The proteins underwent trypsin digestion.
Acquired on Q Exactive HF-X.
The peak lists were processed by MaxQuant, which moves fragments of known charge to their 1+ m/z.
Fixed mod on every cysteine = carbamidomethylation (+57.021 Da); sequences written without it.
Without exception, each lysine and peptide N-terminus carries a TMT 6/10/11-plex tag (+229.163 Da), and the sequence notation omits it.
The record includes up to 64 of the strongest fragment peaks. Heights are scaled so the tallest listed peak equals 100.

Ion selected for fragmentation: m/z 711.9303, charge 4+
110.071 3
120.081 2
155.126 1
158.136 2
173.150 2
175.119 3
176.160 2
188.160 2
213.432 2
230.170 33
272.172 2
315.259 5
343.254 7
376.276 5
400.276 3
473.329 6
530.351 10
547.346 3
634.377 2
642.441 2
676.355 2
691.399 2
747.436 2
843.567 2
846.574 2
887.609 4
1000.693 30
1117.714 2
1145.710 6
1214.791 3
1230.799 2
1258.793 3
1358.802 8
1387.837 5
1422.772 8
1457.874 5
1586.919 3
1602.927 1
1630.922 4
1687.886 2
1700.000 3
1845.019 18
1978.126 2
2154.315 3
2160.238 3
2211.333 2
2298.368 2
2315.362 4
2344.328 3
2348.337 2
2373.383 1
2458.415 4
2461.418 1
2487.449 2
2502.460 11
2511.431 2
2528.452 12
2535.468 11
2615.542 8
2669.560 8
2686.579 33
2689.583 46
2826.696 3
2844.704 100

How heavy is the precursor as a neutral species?
Multiplying (m/z − 1.00728) by 4 gives a neutral mass of 2843.692 Da.

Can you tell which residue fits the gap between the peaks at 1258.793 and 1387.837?
The observed gap, 129.044, agrees with the residue mass of glutamate (E), 129.043.

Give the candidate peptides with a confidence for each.
IGFSGPKLEGGEVDLKGPK (confident, 99%)

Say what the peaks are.
376.276 y1
473.329 y2
530.351 y3
887.609 y4
1000.693 y5
1214.791 y7
1457.874 y10
1586.919 y11
1700.000 y12
2154.315 y14
2211.333 y15
2298.368 y16
2502.460 y18
343.254 b1
400.276 b2
547.346 b3
634.377 b4
691.399 b5
1145.710 b7
1258.793 b8
1387.837 b9
1630.922 b12
1845.019 b14
2315.362 b16
315.259 a1
1117.714 a7
1230.799 a8
1602.927 a12
2844.704 precursor
120.081 imm F
230.170 tag ion

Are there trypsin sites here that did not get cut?
Missed sites: 2, after K7 and K16.